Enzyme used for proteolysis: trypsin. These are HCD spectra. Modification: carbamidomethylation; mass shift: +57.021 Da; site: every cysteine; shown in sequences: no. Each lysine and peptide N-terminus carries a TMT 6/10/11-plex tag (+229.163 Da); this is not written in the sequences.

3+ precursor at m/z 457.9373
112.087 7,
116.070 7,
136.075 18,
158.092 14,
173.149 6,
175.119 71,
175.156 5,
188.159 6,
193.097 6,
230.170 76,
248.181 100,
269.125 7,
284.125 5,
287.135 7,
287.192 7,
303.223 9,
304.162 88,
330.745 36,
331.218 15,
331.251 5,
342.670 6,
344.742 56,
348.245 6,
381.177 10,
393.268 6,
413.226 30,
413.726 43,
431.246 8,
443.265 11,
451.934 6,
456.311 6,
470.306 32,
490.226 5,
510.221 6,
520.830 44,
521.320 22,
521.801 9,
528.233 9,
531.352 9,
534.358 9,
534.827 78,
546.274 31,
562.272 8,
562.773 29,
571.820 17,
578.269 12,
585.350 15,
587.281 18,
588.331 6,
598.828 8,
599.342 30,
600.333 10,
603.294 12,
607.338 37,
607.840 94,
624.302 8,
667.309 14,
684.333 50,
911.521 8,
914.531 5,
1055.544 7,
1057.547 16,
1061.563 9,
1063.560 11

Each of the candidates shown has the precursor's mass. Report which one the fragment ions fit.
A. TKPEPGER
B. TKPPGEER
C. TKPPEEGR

Chosen: B (TKPPGEER). b and y ions with a match: 10 for A, 12 for B and 9 for C.

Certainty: confident, 99%
Peak labels: 112.087: imm R-NH3; 158.092: y_1-NH3+; 175.119: y_1+; 230.170: whole tag; 284.125: internal PGE; 287.135: y_2-NH3+; 303.223: a_1+; 304.162: y_2+; 331.218: b_1+; 342.670: y_6++; 344.742: b_2++; 381.177: internal PPGE; 393.268: b_3++; 451.934: parent-H2O+++; 470.306: b_5++; 490.226: y_4+; 510.221: internal PPGEE; 534.827: b_6++; 587.281: y_5+; 599.342: b_7++; 667.309: y_6-NH3+; 684.333: y_6+